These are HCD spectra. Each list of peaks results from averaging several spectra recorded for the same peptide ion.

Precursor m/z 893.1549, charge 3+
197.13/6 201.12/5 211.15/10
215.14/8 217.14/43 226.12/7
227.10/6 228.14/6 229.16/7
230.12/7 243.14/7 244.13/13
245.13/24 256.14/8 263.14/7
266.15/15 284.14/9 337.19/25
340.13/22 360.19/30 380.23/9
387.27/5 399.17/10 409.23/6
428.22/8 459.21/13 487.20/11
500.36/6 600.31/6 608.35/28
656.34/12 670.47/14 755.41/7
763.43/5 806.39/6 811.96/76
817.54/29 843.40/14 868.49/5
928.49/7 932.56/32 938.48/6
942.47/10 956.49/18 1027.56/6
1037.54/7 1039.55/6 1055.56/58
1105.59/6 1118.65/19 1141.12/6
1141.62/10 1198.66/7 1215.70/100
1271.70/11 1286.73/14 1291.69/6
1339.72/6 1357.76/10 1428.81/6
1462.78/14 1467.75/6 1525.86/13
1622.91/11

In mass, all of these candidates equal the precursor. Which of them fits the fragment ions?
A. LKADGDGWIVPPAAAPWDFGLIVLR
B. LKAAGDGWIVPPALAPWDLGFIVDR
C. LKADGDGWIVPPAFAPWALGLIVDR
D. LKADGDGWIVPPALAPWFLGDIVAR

A = LKADGDGWIVPPAAAPWDFGLIVLR.

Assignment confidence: 99%
Fragment ions:
* 1215.70 = y10
* 811.96 = y15(2+)
* 1055.56 = b10
* 932.56 = y8
* 817.54 = y7
* 608.35 = y10(2+)
* 337.19 = internal-PPAA
* 1118.65 = y9
* 956.49 = b9
* 266.15 = internal-PPA
* 1286.73 = y11
* 843.40 = b8
* 670.47 = y6
* 1462.78 = b15
* 1525.86 = y14
* 1622.91 = y15
* 399.17 = internal-PWD
* 1357.76 = y12
* 284.14 = internal-PW
* 256.14 = internal-PW-CO
* 928.49 = a9
* 1037.54 = b10-H2O
* 1198.66 = y10-NH3
* 1027.56 = a10
* 1428.81 = y13
* 938.48 = b9-H2O
* 197.13 = internal-VP
* 500.36 = y4
* 600.31 = b6
* 387.27 = y3
* 763.43 = y14(2+)